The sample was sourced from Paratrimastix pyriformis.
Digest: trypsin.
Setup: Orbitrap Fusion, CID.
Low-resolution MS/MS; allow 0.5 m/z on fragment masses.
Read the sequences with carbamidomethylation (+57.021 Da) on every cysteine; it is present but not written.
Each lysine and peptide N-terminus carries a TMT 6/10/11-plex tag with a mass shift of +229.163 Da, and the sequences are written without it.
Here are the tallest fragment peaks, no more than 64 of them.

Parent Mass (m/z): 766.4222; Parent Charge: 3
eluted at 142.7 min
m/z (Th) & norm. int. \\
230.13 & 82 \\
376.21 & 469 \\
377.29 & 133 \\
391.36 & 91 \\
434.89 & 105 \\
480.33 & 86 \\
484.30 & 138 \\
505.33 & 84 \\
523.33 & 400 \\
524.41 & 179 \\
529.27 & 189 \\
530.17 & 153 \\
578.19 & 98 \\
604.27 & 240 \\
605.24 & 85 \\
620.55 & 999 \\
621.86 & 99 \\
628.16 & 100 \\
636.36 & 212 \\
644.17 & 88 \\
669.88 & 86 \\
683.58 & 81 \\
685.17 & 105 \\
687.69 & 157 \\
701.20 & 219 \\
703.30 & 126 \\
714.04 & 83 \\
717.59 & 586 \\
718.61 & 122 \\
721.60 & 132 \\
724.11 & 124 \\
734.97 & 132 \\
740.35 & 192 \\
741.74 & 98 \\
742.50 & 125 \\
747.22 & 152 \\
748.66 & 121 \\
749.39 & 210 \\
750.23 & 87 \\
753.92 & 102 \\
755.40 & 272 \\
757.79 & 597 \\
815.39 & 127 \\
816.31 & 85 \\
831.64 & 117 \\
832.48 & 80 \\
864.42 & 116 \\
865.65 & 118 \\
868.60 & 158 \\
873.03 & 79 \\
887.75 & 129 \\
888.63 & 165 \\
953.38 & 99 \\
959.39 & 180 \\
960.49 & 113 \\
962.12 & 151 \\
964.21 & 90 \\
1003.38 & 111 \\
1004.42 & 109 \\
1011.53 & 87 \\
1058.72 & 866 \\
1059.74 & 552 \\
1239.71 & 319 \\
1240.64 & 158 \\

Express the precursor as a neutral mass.
Result 2296.245 Da; calc: (m/z − 1.00728) × 3.

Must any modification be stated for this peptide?
Yes, it bears oxidation on M15.

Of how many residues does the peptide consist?
16 residues long.

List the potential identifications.
IVVNSGCVPMFVELM[Oxidation]K
Conf.: 99%

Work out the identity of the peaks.
376.21: y1
377.29: y1 13C
505.33: y2-H2O
523.33: y2
524.41: y2 13C
578.19: b9(2+)
620.55: y8(2+)
636.36: y3
644.17: b10(2+)
669.88: y9(2+)
717.59: b11(2+)
742.50: b5
757.79: b12-H2O(2+)
831.64: b13(2+)
864.42: y5
959.39: b7
960.49: b7 13C
1011.53: y6
1058.72: b8
1059.74: b8 13C
1239.71: y8
1240.64: y8 13C

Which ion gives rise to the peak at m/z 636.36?
The m/z 636.36 peak is y3, meaning the last 3 residues (LMK), charge 1+.